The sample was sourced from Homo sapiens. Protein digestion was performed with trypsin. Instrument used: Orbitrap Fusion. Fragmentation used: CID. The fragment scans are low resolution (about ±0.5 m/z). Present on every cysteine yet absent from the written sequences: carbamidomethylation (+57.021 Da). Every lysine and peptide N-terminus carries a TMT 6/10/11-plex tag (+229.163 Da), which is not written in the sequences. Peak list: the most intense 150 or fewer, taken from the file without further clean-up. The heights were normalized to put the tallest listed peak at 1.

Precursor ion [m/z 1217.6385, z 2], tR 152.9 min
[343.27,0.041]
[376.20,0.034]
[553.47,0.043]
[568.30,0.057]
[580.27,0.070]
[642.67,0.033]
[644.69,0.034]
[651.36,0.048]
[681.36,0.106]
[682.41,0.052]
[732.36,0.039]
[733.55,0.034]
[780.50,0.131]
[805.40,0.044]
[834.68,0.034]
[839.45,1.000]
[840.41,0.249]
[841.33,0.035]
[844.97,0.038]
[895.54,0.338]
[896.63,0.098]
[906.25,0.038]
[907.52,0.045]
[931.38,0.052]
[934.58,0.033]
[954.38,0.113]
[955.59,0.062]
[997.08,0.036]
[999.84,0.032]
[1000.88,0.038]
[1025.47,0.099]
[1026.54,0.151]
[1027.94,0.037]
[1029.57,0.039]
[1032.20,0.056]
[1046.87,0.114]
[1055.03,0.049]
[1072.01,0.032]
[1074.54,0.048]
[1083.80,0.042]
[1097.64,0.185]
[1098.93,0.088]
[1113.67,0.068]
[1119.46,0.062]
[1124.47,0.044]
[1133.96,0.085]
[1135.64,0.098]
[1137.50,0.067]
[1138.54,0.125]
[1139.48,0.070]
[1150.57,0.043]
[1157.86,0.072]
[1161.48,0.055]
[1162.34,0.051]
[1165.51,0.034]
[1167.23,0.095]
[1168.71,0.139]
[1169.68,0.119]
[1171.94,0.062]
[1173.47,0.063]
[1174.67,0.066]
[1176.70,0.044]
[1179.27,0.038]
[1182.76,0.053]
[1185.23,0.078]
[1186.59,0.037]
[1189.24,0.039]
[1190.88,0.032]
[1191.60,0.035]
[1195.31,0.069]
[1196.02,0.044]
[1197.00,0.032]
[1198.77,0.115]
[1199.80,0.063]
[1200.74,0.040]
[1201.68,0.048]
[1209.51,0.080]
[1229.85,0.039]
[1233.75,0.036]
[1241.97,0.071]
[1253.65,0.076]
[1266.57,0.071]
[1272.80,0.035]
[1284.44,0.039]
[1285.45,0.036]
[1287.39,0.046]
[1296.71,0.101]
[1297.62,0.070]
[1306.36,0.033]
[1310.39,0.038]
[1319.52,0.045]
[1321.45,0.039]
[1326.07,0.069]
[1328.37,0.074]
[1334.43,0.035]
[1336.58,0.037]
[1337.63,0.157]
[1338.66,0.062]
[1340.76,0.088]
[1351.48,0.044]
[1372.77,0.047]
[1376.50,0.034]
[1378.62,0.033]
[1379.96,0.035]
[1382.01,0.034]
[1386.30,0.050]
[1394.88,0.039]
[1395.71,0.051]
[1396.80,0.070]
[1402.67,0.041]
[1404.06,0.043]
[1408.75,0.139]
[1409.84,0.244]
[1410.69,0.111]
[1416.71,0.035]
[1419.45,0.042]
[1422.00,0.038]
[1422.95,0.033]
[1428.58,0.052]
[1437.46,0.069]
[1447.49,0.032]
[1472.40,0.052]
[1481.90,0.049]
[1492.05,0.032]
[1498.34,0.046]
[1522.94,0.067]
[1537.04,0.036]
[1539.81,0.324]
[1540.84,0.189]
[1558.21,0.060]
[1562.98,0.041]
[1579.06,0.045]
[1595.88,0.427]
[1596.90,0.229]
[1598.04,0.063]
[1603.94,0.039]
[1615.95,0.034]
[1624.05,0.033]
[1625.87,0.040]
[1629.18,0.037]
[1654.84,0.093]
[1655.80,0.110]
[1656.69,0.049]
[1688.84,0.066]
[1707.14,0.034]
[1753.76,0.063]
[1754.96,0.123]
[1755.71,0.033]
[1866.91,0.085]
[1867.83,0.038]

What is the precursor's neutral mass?
With 1.00728 as the proton mass, (m/z − 1.00728) × 2 = 2433.262 Da.

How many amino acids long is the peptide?
Number of residues: 20.

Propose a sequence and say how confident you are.
* LPQLVDMAAQIADGMAYIER | 99%

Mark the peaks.
580.27 (y_4) | 651.36 (y_5) | 839.45 (y_7) | 954.38 (y_8) | 1025.47 (y_9) | 1138.54 (y_10) | 1266.57 (y_11) | 1337.63 (y_12) | 1408.75 (y_13) | 1539.81 (y_14) | 1654.84 (y_15) | 1753.76 (y_16) | 1866.91 (y_17) | 1046.87 (y_19++) | 343.27 (b_1) | 568.30 (b_3) | 681.36 (b_4) | 780.50 (b_5) | 895.54 (b_6) | 1026.54 (b_7) | 1097.64 (b_8) | 1168.71 (b_9) | 1296.71 (b_10) | 1409.84 (b_11) | 1595.88 (b_13) | 1150.57 (b_9-H2O) | 682.41 (b_4 isotope) | 840.41 (y_7 isotope) | 896.63 (b_6 isotope) | 1139.48 (y_10 isotope) | 1169.68 (b_9 isotope) | 1297.62 (b_10 isotope) | 1338.66 (y_12 isotope) | 1410.69 (b_11 isotope) | 1540.84 (y_14 isotope) | 1596.90 (b_13 isotope) | 1655.80 (y_15 isotope) | 1867.83 (y_17 isotope)